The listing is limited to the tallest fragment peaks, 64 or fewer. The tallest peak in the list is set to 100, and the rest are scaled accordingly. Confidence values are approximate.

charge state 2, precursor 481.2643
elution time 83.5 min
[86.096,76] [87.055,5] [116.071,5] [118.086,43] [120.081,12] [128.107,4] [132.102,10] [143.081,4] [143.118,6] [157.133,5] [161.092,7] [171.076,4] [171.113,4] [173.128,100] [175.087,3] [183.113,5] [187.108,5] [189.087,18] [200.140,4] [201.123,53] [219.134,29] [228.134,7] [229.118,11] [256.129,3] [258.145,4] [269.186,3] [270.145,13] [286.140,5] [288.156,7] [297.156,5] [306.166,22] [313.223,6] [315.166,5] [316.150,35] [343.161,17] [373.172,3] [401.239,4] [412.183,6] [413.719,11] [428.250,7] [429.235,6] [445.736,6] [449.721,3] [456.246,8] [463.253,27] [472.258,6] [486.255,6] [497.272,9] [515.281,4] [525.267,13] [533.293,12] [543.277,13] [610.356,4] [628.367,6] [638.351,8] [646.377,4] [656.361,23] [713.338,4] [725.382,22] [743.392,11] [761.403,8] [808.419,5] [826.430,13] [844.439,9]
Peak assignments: 86.10 (imm(L/I)), 118.09 (y(1)), 143.12 (internal LG-CO), 161.09 (internal ST-CO), 171.08 (internal ST-H2O), 171.11 (internal LG), 173.13 (a(2)), 183.11 (b(2)-H2O), 189.09 (internal ST), 201.12 (b(2)), 219.13 (y(2)), 228.13 (internal LGG), 229.12 (internal LD), 258.15 (internal GIS), 286.14 (internal DLG), 288.16 (a(3)), 306.17 (y(3)), 315.17 (internal GGIS), 316.15 (b(3)), 343.16 (internal DLGG), 401.24 (y(4)-H2O), 429.24 (b(4)), 472.26 (precursor-H2O^2), 486.26 (b(5)), 515.28 (y(6)-H2O), 525.27 (b(6)-H2O), 533.29 (y(6)), 543.28 (b(6)), 628.37 (y(7)-H2O), 638.35 (b(7)-H2O), 646.38 (y(7)), 656.36 (b(7)), 725.38 (b(8)-H2O), 743.39 (b(8)), 761.40 (y(8)), 826.43 (b(9)-H2O), 844.44 (b(9))
Peptide matches:
#1 SLDLGGISTV | firm, 99%
Modifications: none | Molecular formula: C41H72N10O16 | Cleavages seen: 8 of 9 | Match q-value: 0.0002 | Source protein: Vitamin D 25-hydroxylase (CYP2R1, Q6VVX0) | Location: 78-87 | Taxon: Homo sapiens | Neutral mass: 960.514 Da

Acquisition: The sample was sourced from Homo sapiens. Sample conditions: run type: fraction series; strain: SK-N-MC expressing HLA-A*02:01; material: cells; health: Ewing sarcoma; treatment: interferon gamma; dose: 100 IU/mL; time: 24 h; extract: HLA class I peptides (bb7.2 immunoprecipitation); fraction: 2. Keep in mind that nobody digested this sample with a protease before measuring it. Setup: Orbitrap Fusion, HCD.